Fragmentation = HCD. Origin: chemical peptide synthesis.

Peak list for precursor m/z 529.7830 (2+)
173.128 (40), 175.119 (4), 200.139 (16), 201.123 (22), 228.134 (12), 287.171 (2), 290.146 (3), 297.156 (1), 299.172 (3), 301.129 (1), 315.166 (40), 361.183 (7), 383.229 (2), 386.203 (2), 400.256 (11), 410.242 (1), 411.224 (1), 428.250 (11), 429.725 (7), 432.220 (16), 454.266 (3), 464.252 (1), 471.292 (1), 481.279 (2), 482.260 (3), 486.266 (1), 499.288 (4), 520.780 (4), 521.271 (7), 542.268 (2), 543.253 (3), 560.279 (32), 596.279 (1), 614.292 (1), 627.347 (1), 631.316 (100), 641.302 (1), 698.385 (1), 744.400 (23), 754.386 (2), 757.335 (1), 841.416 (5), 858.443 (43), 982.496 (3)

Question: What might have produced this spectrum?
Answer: SLNIAQAADR (confidence 99%)

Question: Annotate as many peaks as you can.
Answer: 631.316 = y6 | 858.443 = y8 | 315.166 = b3 | 173.128 = a2 | 560.279 = y5 | 744.400 = y7 | 201.123 = b2 | 432.220 = y4 | 200.139 = internal LN-CO | 228.134 = internal LN | 428.250 = b4 | 400.256 = a4 | 429.725 = y8^2+ | 361.183 = y3 | 521.271 = precursor-NH3^2+ | 841.416 = y8-NH3 | 499.288 = b5 | 175.119 = y1 | 520.780 = precursor-H2O^2+ | 290.146 = y2 | 543.253 = y5-NH3 | 482.260 = b5-NH3 | 299.172 = internal NIA | 287.171 = a3 | 481.279 = b5-H2O | 542.268 = y5-H2O | 471.292 = a5 | 614.292 = y6-NH3 | 410.242 = b4-H2O | 627.347 = b6 | 698.385 = b7 | 486.266 = y9^2+ | 411.224 = b4-NH3 | 297.156 = b3-H2O

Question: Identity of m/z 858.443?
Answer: The peak at m/z 858.443 belongs to y8, i.e. the last 8 residues (NIAQAADR), charge 1+.

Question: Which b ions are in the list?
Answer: b2, b3, b4, b5, b6 and b7.